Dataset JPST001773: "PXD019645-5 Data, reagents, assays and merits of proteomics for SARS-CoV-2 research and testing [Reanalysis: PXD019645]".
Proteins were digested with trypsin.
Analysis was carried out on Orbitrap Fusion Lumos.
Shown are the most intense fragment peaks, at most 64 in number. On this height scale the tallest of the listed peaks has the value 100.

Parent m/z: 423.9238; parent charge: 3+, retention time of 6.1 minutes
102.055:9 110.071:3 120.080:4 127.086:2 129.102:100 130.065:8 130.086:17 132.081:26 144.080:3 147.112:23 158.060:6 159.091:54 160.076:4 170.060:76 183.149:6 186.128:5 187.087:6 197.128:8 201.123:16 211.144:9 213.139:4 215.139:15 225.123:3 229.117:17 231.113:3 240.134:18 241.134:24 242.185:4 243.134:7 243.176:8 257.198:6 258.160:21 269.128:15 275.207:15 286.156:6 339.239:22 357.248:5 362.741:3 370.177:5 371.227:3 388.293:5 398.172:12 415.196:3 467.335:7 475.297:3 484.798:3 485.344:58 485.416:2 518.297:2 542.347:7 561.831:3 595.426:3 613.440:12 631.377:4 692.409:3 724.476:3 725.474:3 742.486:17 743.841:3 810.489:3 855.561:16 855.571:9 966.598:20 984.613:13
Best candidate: WVELEKPLKK
Probability correct: 99%
Elemental formula: C61H100N14O15 | Share of listed intensity explained: 55% | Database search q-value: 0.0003 | Observed mass: 1268.750 Da | Residues whose order the peaks leave open: none
Assigned peaks: 102.055 -> Imm-E | 129.102 -> y1-H2O | 130.086 -> y1-NH3 | 147.112 -> y1 | 159.091 -> Imm-W | 243.176 -> y4^2 | 257.198 -> y2-H2O | 258.160 -> a2 | 275.207 -> y2 | 286.156 -> b2 | 339.239 -> int KPL | 362.741 -> y6-H2O^2 | 371.227 -> int LEK | 388.293 -> y3 | 415.196 -> b3 | 467.335 -> y4-H2O | 485.344 -> y4 | 542.347 -> y9^2 | 613.440 -> y5 | 724.476 -> y6-H2O | 742.486 -> y6 | 855.571 -> y7 | 966.598 -> y8-H2O | 984.613 -> y8